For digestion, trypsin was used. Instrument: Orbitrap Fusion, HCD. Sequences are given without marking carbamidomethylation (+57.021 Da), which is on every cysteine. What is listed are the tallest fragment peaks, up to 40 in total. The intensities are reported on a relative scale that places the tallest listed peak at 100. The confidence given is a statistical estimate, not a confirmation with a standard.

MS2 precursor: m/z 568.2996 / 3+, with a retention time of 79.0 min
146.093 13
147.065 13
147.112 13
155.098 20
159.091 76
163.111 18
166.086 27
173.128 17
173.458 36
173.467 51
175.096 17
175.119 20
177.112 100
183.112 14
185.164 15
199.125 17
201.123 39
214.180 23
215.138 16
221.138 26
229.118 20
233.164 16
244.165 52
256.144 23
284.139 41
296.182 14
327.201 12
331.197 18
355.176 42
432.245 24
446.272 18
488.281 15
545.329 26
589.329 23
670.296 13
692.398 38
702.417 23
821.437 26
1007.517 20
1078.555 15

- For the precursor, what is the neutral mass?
  Subtract 1.00728 from the m/z and multiply the result by 3: 1701.877 Da.

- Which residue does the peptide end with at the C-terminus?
  Residue: lysine (K).

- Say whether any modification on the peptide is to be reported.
  No modification to report.

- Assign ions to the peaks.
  {"y1 +K": 147.112, "y2 +P": 244.165, "y3 +S": 331.197, "y4 +T": 432.245, "y5 +L": 545.329, "y6 +F": 692.398, "y7 +E": 821.437, "y8 +W": 1007.517, "y9 +A": 1078.555, "b2 +EV": 229.118, "a2": 201.123, "internal-PWA": 355.176, "internal-PWAWE": 670.296, "immonium W": 159.091}

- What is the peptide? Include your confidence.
  EVIPWAWEFLTSPK
Confidence: 0.99
Could also be: n/a